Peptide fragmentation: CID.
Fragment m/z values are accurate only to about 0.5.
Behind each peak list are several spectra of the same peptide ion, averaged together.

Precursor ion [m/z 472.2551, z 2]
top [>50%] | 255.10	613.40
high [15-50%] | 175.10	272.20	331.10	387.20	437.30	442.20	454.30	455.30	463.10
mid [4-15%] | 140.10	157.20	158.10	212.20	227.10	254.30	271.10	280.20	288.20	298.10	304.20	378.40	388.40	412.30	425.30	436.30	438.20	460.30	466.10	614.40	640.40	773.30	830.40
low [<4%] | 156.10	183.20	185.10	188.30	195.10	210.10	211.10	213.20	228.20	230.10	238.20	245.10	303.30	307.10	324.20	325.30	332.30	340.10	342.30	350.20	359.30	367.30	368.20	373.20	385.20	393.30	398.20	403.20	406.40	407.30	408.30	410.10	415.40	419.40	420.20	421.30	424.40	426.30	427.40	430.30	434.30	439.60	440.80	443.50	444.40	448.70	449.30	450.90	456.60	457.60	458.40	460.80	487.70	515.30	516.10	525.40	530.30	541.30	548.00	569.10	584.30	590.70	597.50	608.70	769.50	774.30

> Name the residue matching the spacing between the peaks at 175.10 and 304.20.
Peak-to-peak difference 129.10; matches glutamate (E), residue mass 129.04.

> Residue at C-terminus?
Arginine, symbol R.

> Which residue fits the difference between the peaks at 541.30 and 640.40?
Observed 99.10, residue mass 99.07, matched to valine (V).

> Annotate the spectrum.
{"y1": 175.10, "y2": 304.20, "y3": 403.20, "y5": 613.40, "y6": 773.30, "y6^2": 387.20, "y7": 830.40, "b3": 331.10, "b5": 541.30, "b6": 640.40, "y1-NH3": 158.10, "y3-H2O": 385.20, "y5-H2O^2": 298.10, "prec-H2O^2": 463.10, "y5 iso1": 614.40, "y6 iso1": 774.30}

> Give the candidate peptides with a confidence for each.
LGC[+57.0215]PLVER - almost certain

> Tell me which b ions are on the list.
b3, b5 and b6.